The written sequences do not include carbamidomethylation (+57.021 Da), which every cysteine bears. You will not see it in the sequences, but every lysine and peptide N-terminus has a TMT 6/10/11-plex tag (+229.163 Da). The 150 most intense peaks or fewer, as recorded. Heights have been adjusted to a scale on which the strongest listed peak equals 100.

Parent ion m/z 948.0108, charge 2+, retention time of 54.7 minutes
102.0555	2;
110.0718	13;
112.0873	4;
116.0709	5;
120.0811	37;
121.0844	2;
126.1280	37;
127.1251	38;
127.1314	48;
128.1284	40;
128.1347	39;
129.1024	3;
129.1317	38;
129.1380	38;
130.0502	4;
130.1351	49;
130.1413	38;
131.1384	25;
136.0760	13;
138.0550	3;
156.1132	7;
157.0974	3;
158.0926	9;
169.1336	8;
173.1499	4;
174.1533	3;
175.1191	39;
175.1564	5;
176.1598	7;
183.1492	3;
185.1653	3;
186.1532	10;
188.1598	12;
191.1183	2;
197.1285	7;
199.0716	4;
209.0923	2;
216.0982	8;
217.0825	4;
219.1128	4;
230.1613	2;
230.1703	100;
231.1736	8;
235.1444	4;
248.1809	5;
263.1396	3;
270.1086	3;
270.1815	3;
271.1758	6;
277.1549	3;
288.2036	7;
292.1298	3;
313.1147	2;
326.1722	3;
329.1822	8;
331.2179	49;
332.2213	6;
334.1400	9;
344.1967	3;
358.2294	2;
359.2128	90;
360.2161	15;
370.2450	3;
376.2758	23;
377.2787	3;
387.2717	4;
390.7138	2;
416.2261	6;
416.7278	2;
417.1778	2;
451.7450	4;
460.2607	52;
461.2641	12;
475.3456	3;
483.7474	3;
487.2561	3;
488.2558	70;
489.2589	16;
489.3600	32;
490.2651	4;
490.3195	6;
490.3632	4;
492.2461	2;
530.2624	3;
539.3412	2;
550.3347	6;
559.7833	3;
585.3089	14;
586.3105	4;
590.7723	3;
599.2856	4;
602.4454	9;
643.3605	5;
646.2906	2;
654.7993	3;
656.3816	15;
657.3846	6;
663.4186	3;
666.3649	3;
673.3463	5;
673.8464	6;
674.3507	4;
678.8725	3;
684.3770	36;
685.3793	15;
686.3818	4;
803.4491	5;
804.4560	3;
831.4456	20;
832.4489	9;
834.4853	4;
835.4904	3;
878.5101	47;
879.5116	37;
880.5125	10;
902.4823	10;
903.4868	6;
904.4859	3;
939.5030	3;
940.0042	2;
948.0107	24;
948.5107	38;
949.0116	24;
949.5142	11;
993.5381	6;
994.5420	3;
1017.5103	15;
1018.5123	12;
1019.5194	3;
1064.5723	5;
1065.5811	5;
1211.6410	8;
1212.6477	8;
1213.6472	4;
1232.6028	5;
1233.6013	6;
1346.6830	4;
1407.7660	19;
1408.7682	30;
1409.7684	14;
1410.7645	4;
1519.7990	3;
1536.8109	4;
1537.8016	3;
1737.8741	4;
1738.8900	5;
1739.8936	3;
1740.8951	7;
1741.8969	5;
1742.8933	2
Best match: Q[Deamidated]EPVFADTNLYVLR
Assignment confidence: high, 99%
Alternatives: none close
Modifications: deamidation on Q1; Elemental formula: C84[13C]4H136N19[15N]O26; Monoisotopic mass: 1894.0039 Da; Error: +1.6 ppm; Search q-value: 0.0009; Source protein: Histone-lysine N-methyltransferase Smyd1 (Smyd1, P97443); Protein positions: 339-352; Taxon: Mus musculus; Neutral mass: 1894.007 Da
Annotated peaks: 230.1703 whole tag, 359.2128 b1, 488.2558 b2, 460.2607 a2, 130.1351 reporter ion, 331.2179 a1, 127.1314 reporter ion, 878.5101 y7, 128.1284 reporter ion, 128.1347 reporter ion, 175.1191 y1, 130.1413 reporter ion, 129.1317 reporter ion, 127.1251 reporter ion, 129.1380 reporter ion, 948.5107 precursor++ iso1, 879.5116 y7 iso1, 126.1280 reporter ion, 120.0811 immonium F, 684.3770 b4, 1408.7682 y12 iso1, 131.1384 reporter ion, 949.0116 precursor++ iso2, 948.0107 precursor++, 831.4456 b5, 1407.7660 y12, 489.2589 b2 iso1, 360.2161 b1 iso1, 1017.5103 b7, 685.3793 b4 iso1, 656.3816 a4, 1409.7684 y12 iso2, 585.3089 b3, 136.0760 immonium Y, 1018.5123 b7 iso1, 461.2641 a2 iso1, 949.5142 precursor++ iso3, 880.5125 y7 iso2, 902.4823 b6, 832.4489 b5 iso1, 334.1400 internal-FAD, 158.0926 y1-NH3, 216.0982 internal-TN, 1211.6410 y10, 231.1736 whole tag iso1, 169.1336 internal-PV-CO, 329.1822 internal-TNL, 1212.6477 y10 iso1, 288.2036 y2, 197.1285 internal-PV, 550.3347 y4, 903.4868 b6 iso1, 271.1758 y2-NH3, 657.3846 a4 iso1, 993.5381 y8, 332.2213 a1 iso1, 1233.6013 b9 iso1, 1065.5811 y9 iso1, 803.4491 a5, 1064.5723 y9, 1232.6028 b9, 217.0825 internal-DT, 219.1128 internal-FA, 112.0873 immonium R-NH3, 235.1444 internal-YV-CO, 1213.6472 y10 iso2, 586.3105 b3 iso1, 1410.7645 y12 iso3, 686.3818 b4 iso2, 387.2717 y3, 199.0716 internal-DT-H2O, 490.2651 internal-NLYV, 1536.8109 y13, 530.2624 internal-PVFAD, 1537.8016 y13 iso1, 904.4859 b6 iso2, 804.4560 a5 iso1, 663.4186 y5, 277.1549 internal-LY, 994.5420 y8 iso1, 1019.5194 b7 iso2, 344.1967 internal-PVF, 939.5030 precursor-NH3++, 326.1722 internal-EPV, 666.3649 b4-H2O, 263.1396 internal-YV, 370.2450 y3-NH3, 191.1183 internal-FA-CO, 102.0555 immonium E, 492.2461 internal-TNLY, 940.0042 precursor-NH3++ iso1, 121.0844 immonium F iso1

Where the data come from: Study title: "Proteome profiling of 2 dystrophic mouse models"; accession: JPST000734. The sample was obtained from Mus musculus. Sample details: strain: C57BL/6 background; material: tibialis anterior muscle; health: mixed: healthy and Duchenne muscular dystrophy models; time: 80 weeks of age; multiplexed genotypes: wild type, mdx, mdx52 (3 mice each); fraction: IEF fraction 20. The proteins had been digested by trypsin. Instrument: Q Exactive; fragmentation: HCD.